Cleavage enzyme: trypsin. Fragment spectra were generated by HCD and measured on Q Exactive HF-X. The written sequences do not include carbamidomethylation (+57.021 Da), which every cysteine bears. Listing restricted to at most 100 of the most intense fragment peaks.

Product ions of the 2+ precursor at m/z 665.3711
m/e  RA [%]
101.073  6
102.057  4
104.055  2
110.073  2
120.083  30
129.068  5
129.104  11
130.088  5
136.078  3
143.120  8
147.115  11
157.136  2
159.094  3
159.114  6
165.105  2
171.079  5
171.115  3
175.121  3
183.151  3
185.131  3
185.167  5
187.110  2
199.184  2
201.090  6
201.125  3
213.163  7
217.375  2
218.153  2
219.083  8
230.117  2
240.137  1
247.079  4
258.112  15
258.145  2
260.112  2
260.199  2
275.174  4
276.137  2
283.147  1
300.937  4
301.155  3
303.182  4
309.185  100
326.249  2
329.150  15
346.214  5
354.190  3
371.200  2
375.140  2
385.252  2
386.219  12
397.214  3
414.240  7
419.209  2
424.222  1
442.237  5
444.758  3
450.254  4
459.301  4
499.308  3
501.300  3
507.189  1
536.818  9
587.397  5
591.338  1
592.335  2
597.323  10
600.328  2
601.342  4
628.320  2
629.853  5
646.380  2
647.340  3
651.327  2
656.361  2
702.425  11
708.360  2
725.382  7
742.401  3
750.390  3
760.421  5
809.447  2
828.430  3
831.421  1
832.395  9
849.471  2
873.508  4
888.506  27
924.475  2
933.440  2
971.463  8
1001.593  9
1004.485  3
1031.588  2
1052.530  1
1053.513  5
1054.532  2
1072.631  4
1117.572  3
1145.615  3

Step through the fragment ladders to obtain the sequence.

With a charge of 2+, the precursor at m/z 665.3711 amounts to 1328.728 Da as a neutral molecule.

y series, C-terminal end first, starting from the mass of water plus a proton (19.018):
y1 147.115: +128.097 = K
y2 218.153: +71.038 = A
y3 275.174: +57.021 = G
y4 346.214: +71.040 = A
y5 459.301: +113.087 = L/I
y6 587.397: +128.096 = K
y7 702.425: +115.028 = D
y8 888.506: +186.081 = W
y9 1001.593: +113.087 = L/I
y10 1072.631: +71.038 = A
Last y ion to MH+: 257.10 = tentatively A + W, or E + Q, order unknown

b series, read from the N-terminus, beginning at a proton (1.007):
b? 129.068: +128.061 = tentatively Q, or A + G, order unknown
b? 258.112: +129.044 = E
b? 329.150: +71.038 = A
b? 442.237: +113.087 = L/I
b? 628.320: +186.083 = W

Partial sequence: <128.061>EALWDKLAGAK. L stands for leucine or isoleucine, which have the same mass.

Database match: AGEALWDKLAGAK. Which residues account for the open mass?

The gap of 128.061 is AG, calculated 128.059.
Calculated mass 1328.709 Da; observed 1328.728 Da.

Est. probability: 0.99
Peaks accounted for:
m/z 101.073: a2
m/z 102.057: Imm-E
m/z 129.068: b2
m/z 129.104: y1-H2O
m/z 130.088: y1-NH3
m/z 147.115: y1
m/z 159.094: Imm-W
m/z 201.125: y2-NH3
m/z 218.153: y2
m/z 230.117: a3
m/z 258.112: b3
m/z 275.174: y3
m/z 329.150: b4
m/z 346.214: y4
m/z 371.200: internal-GEAL
m/z 414.240: a5
m/z 424.222: b5-H2O
m/z 442.237: b5
m/z 444.758: y8++
m/z 459.301: y5
m/z 501.300: y9++
m/z 536.818: y10++
m/z 587.397: y6
m/z 592.335: y11-H2O++
m/z 601.342: y11++
m/z 628.320: b6
m/z 629.853: y12++
m/z 656.361: parent-H2O++
m/z 702.425: y7
m/z 888.506: y8
m/z 1001.593: y9
m/z 1072.631: y10
Another precursor seems to contribute: SVNGTLNFIPNR [z=2] - y1 175.121, b2 187.110, b3 301.155, y3 386.219, y4 499.308, y5 646.380, y6 760.421, y7 873.508